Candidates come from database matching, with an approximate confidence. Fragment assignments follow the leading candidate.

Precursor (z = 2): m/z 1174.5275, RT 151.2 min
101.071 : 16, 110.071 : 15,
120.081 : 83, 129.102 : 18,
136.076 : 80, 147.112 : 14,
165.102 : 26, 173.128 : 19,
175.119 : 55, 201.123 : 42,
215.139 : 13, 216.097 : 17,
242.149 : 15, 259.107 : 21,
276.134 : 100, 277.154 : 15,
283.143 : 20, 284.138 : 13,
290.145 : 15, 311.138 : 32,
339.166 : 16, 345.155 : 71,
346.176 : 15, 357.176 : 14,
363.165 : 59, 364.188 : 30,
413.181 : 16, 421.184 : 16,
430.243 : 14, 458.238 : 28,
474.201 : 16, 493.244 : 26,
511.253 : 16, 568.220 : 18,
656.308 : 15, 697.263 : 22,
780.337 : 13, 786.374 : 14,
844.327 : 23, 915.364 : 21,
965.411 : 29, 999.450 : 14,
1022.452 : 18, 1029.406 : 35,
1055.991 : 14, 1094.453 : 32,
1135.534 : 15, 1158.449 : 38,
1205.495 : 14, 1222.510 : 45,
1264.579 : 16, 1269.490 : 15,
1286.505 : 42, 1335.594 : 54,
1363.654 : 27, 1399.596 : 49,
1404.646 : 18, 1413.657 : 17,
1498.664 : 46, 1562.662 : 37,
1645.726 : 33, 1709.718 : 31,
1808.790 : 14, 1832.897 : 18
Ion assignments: 175.119 y1 +R | 290.145 y2 +D | 421.184 y3 +M | 568.220 y4 +M(ox) | 697.263 y5 +E | 844.327 y6 +F | 915.364 y7 +A | 1029.406 y8 +N | 1158.449 y9 +E | 1286.505 y10 +Q | 1399.596 y11 +L | 1562.662 y12 +Y | 1709.718 y13 +F | 276.134 b2 +FQ | 363.165 b3 +S | 786.374 b6 +LYF | 780.337 y6-CH4SO | 965.411 y8-CH4SO | 1094.453 y9-CH4SO | 1222.510 y10-CH4SO | 1269.490 y10-NH3 | 1335.594 y11-CH4SO | 1498.664 y12-CH4SO | 1645.726 y13-CH4SO | 1808.790 y14-CH4SO | 259.107 b2-NH3 | 345.155 b3-H2O | 458.238 b4-H2O | 173.128 int(SL-CO) | 201.123 int(SL) | 216.097 int(QS) | 242.149 int(LQ) | 277.154 int(LY) | 283.143 int(YF-CO) | 311.138 int(YF) | 346.176 int(SLY-H2O) | 364.188 int(SLY) | 474.201 int(YFY) | 511.253 int(SLYF) | 101.071 imm Q | 120.081 imm F | 136.076 imm Y
Best hit: FQSLYFYLQENAFEM(ox)MDR 90%; else FQSLYFYLQENAFEMM(ox)DR 5%
Elemental formula: C107H150N24O32S2; Calculated mass: 2347.0289 Da; Intensity explained: 79%; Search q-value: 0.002; Neutral mass: 2347.040 Da

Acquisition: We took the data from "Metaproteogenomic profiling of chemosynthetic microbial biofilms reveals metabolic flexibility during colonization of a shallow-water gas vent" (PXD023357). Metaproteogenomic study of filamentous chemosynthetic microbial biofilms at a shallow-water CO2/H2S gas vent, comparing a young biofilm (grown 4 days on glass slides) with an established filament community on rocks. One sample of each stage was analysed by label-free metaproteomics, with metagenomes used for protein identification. The digest was prepared with trypsin.